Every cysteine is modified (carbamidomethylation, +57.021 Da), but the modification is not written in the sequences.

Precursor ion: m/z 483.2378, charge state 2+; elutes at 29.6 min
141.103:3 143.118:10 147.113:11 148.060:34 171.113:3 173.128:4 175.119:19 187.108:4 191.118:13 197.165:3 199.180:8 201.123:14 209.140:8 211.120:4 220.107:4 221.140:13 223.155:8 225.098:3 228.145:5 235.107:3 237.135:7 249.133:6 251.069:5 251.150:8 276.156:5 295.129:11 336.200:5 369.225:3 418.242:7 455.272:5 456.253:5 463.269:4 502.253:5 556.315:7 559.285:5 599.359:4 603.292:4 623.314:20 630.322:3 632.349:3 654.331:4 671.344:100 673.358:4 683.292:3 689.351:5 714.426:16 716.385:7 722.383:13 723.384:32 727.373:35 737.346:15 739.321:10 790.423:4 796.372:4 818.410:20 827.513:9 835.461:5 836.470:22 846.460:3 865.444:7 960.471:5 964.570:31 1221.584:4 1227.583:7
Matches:
- ARINTDFE	0.99
Mass error: -0.4 ppm
Matched intensity: 29%
Backbone bonds with an ion: 5 of 7
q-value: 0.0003
Protein: Secreted phosphoprotein 24 (SPP2, Q13103)
Position in protein: 204-211
Labelled peaks:
671.34	b6
148.06	y1
818.41	b7
295.13	y2
556.32	b5
228.15	b2
455.27	b4
211.12	b2-NH3
790.42	a7

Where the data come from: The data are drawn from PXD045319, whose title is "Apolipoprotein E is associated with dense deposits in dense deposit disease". Sample origin: Homo sapiens. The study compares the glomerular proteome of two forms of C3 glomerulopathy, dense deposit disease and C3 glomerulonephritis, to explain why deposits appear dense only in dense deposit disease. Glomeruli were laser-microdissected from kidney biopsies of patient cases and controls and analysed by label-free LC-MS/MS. Sample conditions: material: laser-microdissected glomeruli (FFPE kidney biopsy); clinical group: C3 glomerulonephritis. The enzyme used for digestion was trypsin.